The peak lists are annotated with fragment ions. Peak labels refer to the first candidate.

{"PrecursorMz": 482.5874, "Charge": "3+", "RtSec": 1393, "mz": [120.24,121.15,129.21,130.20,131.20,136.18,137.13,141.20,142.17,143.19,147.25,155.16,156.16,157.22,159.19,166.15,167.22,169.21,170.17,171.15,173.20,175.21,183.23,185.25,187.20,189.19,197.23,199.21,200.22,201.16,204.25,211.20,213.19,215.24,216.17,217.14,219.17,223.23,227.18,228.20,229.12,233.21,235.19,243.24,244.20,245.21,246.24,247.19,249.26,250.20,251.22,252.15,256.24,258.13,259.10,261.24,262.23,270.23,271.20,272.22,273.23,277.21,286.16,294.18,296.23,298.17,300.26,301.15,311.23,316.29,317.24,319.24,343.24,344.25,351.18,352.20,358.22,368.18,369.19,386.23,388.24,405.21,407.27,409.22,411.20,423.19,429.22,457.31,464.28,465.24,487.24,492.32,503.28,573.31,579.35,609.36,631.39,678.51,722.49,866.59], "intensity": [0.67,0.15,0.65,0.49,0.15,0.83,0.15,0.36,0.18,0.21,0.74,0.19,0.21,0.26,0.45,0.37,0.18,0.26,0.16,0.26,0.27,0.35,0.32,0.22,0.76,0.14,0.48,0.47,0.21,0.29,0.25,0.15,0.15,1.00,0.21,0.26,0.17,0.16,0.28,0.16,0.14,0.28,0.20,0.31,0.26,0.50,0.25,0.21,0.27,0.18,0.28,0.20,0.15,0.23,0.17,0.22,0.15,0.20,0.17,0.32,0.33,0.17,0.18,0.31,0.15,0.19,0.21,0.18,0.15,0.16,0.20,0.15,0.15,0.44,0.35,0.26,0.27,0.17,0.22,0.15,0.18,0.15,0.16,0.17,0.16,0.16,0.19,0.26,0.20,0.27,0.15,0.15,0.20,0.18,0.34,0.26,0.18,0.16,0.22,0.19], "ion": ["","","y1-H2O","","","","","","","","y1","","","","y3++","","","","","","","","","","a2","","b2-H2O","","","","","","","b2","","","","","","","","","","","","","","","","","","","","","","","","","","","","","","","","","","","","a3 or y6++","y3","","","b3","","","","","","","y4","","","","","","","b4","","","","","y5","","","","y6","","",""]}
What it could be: {"VDELISSAQDAAVK": "firm"}
Modifications: none | Chemical formula: C61H104N16O24 | Calculated monoisotopic mass: 1444.7409 Da | Explained intensity: 22% | Backbone bonds with an ion: 8 of 13 | Species: Apis mellifera | Precursor neutral mass: 1444.740 Da

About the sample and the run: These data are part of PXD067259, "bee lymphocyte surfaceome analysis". Sample source (organism): Apis mellifera. Hemolymph hemocytes pelleted, washed with EDTA-DPBS or EDTA-ABC, cell-surface shaving with trypsin 1 h at 37°C, supernatant further digested 16 h, Omix tip cleanup; nano LC (uPAC column) on Orbitrap Exploris 240, 60 min DDA shotgun. The protease used was trypsin. Fragmentation: HCD; instrument: Orbitrap Exploris 240. Fragment masses are of low resolution, good to about 0.5 m/z.